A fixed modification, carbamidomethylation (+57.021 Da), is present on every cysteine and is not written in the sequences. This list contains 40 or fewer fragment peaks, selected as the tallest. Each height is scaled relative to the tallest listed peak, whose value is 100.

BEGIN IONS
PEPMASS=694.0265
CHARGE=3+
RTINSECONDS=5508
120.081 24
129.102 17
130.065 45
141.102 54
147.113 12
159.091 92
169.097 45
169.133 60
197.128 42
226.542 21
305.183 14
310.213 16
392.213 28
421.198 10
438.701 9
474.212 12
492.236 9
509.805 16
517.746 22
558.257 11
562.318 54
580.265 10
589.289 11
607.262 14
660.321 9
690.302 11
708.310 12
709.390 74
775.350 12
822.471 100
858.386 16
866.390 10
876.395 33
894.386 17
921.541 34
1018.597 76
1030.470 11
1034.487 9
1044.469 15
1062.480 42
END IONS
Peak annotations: 147.113 -> y1 | 305.183 -> y3 | 392.213 -> y4 | 562.318 -> y6 | 709.390 -> y7 | 822.471 -> y8 | 921.541 -> y9 | 1018.597 -> y10 | 509.805 -> y10++ | 169.097 -> b2 | 589.289 -> b5 | 660.321 -> b6 | 775.350 -> b7 | 876.395 -> b8 | 438.701 -> b8++ | 1062.480 -> b9 | 580.265 -> b10++ | 129.102 -> y1-H2O | 858.386 -> b8-H2O | 1044.469 -> b9-H2O | 141.102 -> a2 | 1034.487 -> a9 | 169.133 -> internal PV-CO | 197.128 -> internal PV | 310.213 -> internal PVL | 421.198 -> internal PWH | 492.236 -> internal APWH | 607.262 -> internal PWHAD | 708.310 -> internal PWHADT | 120.081 -> imm. F | 159.091 -> imm. W
Best match: PAPWHADTWPVLFGISSAK (secure, 99%)
Mods: none; Elemental formula: C100H142N24O25; Share of listed intensity explained: 86%; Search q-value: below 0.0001; Source protein: ABC-type dipeptide transport system, periplasmic component (Ferpe_0409, H9UAK6); Position in protein: 553-571

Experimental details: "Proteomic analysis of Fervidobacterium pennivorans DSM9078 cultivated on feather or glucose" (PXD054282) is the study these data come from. Sample source (organism): Fervidobacterium pennivorans DSM 9078. Sample details: strain: DSM 9078; genome: CP003260. Enzymatic digestion was performed using trypsin. Spectra from Orbitrap Exploris 480.